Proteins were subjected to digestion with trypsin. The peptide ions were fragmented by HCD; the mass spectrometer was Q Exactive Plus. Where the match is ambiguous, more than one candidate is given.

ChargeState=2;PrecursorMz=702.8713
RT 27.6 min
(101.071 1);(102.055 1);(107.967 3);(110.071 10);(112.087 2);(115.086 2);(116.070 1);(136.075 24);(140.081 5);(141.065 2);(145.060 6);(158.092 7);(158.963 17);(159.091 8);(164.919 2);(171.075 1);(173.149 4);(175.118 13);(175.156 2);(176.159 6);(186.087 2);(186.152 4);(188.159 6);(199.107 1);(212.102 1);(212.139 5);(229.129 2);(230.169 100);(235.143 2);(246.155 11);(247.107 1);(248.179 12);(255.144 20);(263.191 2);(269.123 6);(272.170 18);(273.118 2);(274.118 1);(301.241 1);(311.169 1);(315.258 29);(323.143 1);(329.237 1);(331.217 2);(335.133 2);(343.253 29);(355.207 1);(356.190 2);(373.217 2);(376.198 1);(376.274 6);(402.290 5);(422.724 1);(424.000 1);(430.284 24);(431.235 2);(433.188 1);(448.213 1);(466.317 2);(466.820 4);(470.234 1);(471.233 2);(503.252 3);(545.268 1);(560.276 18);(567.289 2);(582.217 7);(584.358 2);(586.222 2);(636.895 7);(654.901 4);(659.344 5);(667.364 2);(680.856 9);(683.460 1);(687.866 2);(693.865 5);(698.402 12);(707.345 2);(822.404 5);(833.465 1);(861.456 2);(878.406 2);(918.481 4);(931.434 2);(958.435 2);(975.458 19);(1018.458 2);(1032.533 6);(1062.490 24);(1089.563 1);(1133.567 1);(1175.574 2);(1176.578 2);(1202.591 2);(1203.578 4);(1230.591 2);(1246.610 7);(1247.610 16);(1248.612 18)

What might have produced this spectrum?
(+229.16)-ISPGNYGNTPR
ID confidence: 99%
Lower-ranked matches: none found

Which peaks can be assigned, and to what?
112.087 R-NH3 immonium; 136.075 Y immonium; 158.092 y1-NH3; 175.118 y1; 230.169 tag ion; 255.144 y2-NH3; 269.123 internal PGN; 272.170 y2; 273.118 internal GNT; 315.258 a1; 335.133 internal GNY; 343.253 b1; 355.207 y3-H2O; 356.190 y3-NH3; 373.217 y3; 402.290 a2; 430.284 b2; 470.234 y4-NH3; 584.358 b4; 693.865 precursor-H2O(2+); 698.402 b5; 707.345 y6; 833.465 a6; 861.456 b6; 878.406 y8; 918.481 b7; 958.435 y9-NH3; 975.458 y9; 1032.533 b8; 1062.490 y10; 1133.567 b9